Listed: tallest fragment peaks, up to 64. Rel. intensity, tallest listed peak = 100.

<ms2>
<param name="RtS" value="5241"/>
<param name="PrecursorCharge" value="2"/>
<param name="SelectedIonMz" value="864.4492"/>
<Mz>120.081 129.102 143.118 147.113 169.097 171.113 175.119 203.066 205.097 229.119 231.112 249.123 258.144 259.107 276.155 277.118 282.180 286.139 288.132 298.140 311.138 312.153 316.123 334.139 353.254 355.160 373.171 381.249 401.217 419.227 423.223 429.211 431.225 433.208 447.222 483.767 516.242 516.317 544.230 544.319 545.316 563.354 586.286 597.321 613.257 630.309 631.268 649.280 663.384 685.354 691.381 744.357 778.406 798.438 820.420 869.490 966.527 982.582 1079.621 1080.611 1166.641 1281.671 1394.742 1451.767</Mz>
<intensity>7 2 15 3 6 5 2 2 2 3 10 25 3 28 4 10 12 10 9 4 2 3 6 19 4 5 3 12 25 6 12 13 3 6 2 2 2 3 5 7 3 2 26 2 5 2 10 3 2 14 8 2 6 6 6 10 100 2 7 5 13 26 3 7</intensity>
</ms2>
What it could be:
1. EFGIDSIPAIVYFEK, 99%
Chemical formula: C83H122N16O24
Backbone bonds with an ion: 12 of 14
Source protein: Thioredoxin domain-containing protein (100118209, A0A7M7H2L4)
Organism: Nasonia vitripennis
Order not shown by the fragments: E1-F2, P8-A9
Peak annotations: immonium F 120.081 | y1-H2O 129.102 | GI-CO internal 143.118 | y1 147.113 | PA internal 169.097 | GI internal 171.113 | DS internal 203.066 | FG internal 205.097 | ID internal 229.119 | a2 249.123 | y2-H2O 258.144 | b2-H2O 259.107 | y2 276.155 | b2 277.118 | IPA internal 282.180 | GID internal 286.139 | YF internal 311.138 | b3 334.139 | GIDS internal 373.171 | PAIV internal 381.249 | a4 419.227 | y3 423.223 | b4-H2O 429.211 | FGID internal 433.208 | b4 447.222 | y8^2+ 483.767 | y4 586.286 | b6-H2O 631.268 | b6 649.280 | y5 685.354 | PAIVYF internal 691.381 | b7-H2O 744.357 | y6 798.438 | y8 966.527 | y10 1166.641 | y11 1281.671 | y12 1394.742 | y13 1451.767

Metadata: Sample species: Nasonia vitripennis. The proteins were cleaved with trypsin. Acquisition instrument: Q Exactive HF.